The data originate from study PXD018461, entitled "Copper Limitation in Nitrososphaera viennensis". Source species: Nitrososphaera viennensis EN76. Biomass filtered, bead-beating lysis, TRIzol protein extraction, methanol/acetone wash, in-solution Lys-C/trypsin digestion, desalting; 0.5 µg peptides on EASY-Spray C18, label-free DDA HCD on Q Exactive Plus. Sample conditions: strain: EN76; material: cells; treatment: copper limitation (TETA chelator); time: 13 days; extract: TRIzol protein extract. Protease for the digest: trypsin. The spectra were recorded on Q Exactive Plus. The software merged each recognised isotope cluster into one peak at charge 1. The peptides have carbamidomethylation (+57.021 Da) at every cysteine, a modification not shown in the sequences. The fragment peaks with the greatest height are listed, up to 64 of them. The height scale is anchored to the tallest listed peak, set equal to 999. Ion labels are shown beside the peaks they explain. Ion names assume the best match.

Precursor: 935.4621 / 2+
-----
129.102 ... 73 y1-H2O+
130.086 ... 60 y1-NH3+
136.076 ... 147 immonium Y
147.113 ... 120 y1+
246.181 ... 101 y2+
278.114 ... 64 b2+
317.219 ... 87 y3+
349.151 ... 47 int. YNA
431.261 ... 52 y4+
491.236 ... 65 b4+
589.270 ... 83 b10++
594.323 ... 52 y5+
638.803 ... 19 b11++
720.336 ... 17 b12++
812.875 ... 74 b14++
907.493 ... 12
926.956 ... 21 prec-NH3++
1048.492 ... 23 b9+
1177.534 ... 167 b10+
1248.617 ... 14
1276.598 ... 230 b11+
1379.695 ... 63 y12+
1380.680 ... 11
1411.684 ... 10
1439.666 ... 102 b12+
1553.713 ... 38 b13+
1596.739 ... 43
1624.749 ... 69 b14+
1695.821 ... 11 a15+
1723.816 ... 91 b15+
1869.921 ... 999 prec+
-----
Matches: {"YNGRPMSLEEVYNAVK": 0.99}
Formula: C82H128N22O26S | Calculated monoisotopic mass: 1868.9091 Da | Explained intensity: 97% | Bonds covered: 9 of 15 | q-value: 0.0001 | From protein: 2-oxoacid oxidoreductase (ferredoxin) (NVIE_029480, A0A060HUY1) | Organism: Nitrososphaera viennensis | Observed mass: 1868.910 Da